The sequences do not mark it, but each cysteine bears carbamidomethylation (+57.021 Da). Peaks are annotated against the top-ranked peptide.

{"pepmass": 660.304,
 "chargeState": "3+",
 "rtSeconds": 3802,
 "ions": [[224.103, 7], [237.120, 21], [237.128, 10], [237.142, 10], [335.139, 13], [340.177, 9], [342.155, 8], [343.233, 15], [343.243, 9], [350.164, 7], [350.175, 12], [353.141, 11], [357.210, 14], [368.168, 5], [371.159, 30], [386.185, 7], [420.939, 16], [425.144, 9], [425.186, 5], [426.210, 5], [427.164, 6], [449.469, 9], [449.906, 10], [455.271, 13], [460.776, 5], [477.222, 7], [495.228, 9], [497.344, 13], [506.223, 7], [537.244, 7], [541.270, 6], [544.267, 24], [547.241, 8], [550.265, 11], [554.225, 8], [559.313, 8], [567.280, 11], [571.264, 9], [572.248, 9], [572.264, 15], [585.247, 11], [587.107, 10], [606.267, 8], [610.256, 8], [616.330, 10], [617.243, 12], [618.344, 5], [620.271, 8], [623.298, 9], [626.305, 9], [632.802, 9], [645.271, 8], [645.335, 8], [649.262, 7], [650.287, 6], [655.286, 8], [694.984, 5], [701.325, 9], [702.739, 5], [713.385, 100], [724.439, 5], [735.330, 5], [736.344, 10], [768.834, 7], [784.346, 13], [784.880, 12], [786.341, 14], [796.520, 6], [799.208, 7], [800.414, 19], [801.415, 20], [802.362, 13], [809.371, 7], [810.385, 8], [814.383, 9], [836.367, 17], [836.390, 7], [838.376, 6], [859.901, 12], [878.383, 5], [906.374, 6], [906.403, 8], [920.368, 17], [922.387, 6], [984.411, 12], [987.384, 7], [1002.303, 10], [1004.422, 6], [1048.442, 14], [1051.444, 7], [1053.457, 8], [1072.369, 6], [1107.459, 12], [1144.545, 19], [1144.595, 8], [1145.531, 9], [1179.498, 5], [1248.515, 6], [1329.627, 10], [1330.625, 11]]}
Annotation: 343.233 -> y3+ +PVK | 559.313 -> y5+ +SE | 616.330 -> y6+ +G | 713.385 -> y7+ +P | 800.414 -> y8+ +S | 572.264 -> y11++ +PDM | 1329.627 -> y12+ +W | 650.287 -> b5+ | 836.367 -> b6+ +W | 1048.442 -> b8+ +PD | 1179.498 -> b9+ +M | 495.228 -> b4-H2O+ | 1248.515 -> b10-H2O+ | 237.120 -> a2+ | 371.159 -> int PGSE | 386.185 -> int FTH | 567.280 -> int PGSEPV | 1330.625 -> y12+ iso1
First choice: TYFTHWPDMSPGSEPVK [99%]
PTMs: none
Theoretical neutral mass: 1977.8931 Da
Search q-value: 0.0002
Neutral mass: 1977.890 Da
Residues the ladder does not order: T1-H5, P7-D8, S13-E14, P15-K17

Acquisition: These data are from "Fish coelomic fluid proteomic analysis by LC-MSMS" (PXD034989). Proteins were subjected to digestion with trypsin. Instrument = timsTOF Pro.